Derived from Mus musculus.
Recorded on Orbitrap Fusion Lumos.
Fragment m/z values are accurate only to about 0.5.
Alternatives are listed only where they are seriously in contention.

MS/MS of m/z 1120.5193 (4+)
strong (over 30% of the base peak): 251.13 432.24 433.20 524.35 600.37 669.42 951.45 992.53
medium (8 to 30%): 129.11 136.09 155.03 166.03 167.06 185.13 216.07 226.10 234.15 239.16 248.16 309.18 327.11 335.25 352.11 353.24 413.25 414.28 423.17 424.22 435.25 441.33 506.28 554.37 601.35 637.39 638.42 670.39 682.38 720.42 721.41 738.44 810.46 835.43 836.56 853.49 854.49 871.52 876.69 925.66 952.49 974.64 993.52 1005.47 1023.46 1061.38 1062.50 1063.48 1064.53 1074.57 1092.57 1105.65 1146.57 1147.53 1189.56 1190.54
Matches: none found
Neutral mass: 4478.048 Da